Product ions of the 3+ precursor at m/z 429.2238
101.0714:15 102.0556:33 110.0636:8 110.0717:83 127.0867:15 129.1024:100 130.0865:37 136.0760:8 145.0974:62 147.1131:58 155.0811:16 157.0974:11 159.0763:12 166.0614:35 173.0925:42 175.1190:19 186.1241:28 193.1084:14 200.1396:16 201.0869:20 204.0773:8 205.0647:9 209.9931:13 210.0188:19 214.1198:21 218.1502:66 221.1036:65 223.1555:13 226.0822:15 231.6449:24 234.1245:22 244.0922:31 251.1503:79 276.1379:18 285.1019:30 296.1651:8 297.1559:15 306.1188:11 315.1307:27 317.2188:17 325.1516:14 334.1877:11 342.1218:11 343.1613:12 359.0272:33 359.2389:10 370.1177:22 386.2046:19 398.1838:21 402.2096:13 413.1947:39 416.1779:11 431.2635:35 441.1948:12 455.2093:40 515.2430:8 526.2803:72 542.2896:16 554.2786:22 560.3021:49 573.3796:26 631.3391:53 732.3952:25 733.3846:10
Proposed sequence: IHM(+15.99)GVTAENVAK, 0.99
Mods: oxidation on M3
Formula: C54H92N16O18S
Calculated monoisotopic mass: 1284.6496 Da
Precursor mass error: -0.0 ppm
Share of listed intensity explained: 54%
Bond coverage: 10 of 11
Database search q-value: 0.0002
Protein: Beta-ketothiolase BktB (bktB, Q0KBP1)
Position in protein: 156-167
Taxon: Cupriavidus necator
Interpreted peaks:
- 147.1131: y1
- 218.1502: y2
- 317.2188: y3
- 431.2635: y4
- 560.3021: y5
- 631.3391: y6
- 732.3952: y7
- 251.1503: b2
- 398.1838: b3
- 455.2093: b4
- 554.2786: b5
- 129.1024: y1-H2O
- 130.0865: y1-NH3
- 200.1396: y2-H2O
- 542.2896: y5-H2O
- 334.1877: b3-CH4SO
- 223.1555: a2
- 526.2803: a5
- 315.1307: int. AEN
- 325.1516: int. ENV-H2O
- 342.1218: int. HM(+15.99)G
- 343.1613: int. ENV
- 416.1779: int. TAEN
- 441.1948: int. HM(+15.99)GV
- 102.0556: imm(E)
- 110.0717: imm(H)

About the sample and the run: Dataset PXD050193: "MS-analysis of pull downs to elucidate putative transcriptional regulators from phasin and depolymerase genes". organism=Cupriavidus necator H16. Promoter pull-down assays with crude protein extracts of a Ralstonia eutropha (Cupriavidus necator) H16-derived PHA copolymer-producing strain were used to find putative transcriptional regulators of the phasin gene phaP1 and the depolymerase genes phaZ3 and phaZ5. Extracts came from the growth phase (24 h, basal PHA) and the PHA-accumulation phase (72 h) on canola oil. Biotinylated promoter DNA on streptavidin magnetic beads pulled down proteins from French-press lysates. Eluates were separated by SDS-PAGE, then in-gel reduced, alkylated and trypsin-digested, and desalted on C18 StageTips. Analysis used a 50 cm C18 nanoLC column on a Q Exactive HF, DDA top10 HCD. Recorded for this sample: strain: Re2058/pCB113 (derived from H16); material: promoter pull-down eluate from crude protein extract; medium: mineral salts medium with canola oil and urea; treatment: promoter DNA pull-down. The digest was prepared with trypsin. Recorded on Q Exactive HF. Processing: isotope clusters collapsed and converted to charge 1; other peaks left as measured.